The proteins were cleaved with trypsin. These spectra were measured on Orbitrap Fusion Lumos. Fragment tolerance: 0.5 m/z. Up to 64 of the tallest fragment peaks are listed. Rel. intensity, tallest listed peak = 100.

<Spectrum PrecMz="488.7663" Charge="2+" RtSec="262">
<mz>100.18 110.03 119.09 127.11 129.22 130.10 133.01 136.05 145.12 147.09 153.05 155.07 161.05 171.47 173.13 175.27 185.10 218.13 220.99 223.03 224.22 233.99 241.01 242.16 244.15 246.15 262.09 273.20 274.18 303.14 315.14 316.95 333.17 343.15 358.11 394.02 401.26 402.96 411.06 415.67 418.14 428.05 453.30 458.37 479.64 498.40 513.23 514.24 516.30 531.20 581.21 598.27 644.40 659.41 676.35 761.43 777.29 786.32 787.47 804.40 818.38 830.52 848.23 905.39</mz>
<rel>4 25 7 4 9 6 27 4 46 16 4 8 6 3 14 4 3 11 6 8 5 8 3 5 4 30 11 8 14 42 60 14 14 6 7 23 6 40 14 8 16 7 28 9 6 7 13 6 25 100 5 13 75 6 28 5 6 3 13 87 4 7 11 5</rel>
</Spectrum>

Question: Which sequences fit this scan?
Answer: ATC[Carbamidomethyl]LLDRK
Estimated confidence: secure, 99%

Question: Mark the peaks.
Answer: 145.12 is a(2) | 147.09 is y(1) | 155.07 is b(2)-H2O | 173.13 is b(2) | 303.14 is y(2) | 315.14 is b(3)-H2O | 333.17 is b(3) | 401.26 is y(3)-NH3 | 402.96 is y(6)++ | 418.14 is y(3) | 428.05 is b(4)-H2O | 453.30 is y(7)++ | 513.23 is y(4)-H2O | 531.20 is y(4) | 644.40 is y(5) | 786.32 is y(6)-H2O | 787.47 is y(6)-NH3 | 804.40 is y(6) | 830.52 is b(7) | 905.39 is y(7)

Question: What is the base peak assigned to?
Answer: Peak m/z 531.20 -> y(4): the last 4 residues (LDRK), charge 1+.